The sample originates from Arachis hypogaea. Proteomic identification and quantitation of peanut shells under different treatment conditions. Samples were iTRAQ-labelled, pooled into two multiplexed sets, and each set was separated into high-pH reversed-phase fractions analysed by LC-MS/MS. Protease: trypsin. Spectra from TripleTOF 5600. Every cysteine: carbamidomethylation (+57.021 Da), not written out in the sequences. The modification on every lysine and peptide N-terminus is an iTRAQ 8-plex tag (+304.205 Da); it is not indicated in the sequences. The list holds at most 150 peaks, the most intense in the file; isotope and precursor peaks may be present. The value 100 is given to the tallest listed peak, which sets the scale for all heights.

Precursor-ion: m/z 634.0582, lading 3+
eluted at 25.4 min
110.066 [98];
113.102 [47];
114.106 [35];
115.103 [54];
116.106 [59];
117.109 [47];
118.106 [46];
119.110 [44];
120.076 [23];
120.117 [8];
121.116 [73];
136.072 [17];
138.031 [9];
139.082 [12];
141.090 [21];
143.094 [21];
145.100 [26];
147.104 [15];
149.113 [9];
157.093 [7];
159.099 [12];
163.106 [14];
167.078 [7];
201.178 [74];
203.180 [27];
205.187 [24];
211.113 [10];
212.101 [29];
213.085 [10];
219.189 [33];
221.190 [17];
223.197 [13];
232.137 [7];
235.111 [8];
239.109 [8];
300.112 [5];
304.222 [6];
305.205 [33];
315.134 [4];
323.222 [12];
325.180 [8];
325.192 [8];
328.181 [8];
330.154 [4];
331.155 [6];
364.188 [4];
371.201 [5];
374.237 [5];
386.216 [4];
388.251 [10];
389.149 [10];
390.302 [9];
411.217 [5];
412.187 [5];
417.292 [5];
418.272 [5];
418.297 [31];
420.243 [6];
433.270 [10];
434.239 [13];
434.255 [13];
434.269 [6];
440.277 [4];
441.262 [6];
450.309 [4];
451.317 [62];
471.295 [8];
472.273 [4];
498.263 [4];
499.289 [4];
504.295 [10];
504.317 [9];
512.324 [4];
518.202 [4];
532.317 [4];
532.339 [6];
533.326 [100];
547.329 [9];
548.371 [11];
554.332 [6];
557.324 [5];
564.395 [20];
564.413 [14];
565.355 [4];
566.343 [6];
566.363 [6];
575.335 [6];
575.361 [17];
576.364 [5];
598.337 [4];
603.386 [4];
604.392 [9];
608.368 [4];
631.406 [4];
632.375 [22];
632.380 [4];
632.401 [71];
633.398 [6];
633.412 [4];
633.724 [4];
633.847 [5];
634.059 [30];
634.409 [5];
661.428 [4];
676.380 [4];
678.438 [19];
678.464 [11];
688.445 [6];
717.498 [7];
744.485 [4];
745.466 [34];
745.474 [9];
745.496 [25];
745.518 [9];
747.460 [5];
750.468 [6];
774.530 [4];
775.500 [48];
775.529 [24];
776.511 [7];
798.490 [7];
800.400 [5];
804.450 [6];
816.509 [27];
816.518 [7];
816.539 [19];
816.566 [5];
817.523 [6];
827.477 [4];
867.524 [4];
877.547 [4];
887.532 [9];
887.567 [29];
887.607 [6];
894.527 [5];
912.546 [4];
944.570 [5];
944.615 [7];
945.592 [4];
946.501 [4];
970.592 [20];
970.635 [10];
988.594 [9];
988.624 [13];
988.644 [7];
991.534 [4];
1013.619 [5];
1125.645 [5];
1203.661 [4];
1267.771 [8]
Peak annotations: 451.317 -> y1 +K, 564.395 -> y2 +L, 678.438 -> y3 +N, 775.500 -> y4 +P, 388.251 -> y4 2+, 912.546 -> y5 +H, 1013.619 -> y6 +T, 418.297 -> b1 +L, 533.326 -> b2 +D, 632.401 -> b3 +V, 745.474 -> b4 +L, 816.509 -> b5 +A, 887.567 -> b6 +A, 988.594 -> b7 +T, 1125.645 -> b8 +H, 661.428 -> y3-NH3, 798.490 -> b5-H2O, 970.592 -> b7-H2O, 554.332 -> b8-H2O 2+, 390.302 -> a1, 604.392 -> a3, 113.102 -> reporter, 114.106 -> reporter, 115.103 -> reporter, 116.106 -> reporter, 117.109 -> reporter, 118.106 -> reporter, 119.110 -> reporter, 120.117 -> reporter, 121.116 -> reporter, 633.398 -> b3 13C
Candidate: LDVLAATHPNLK
Match probability: 99%
Species: Arachis hypogaea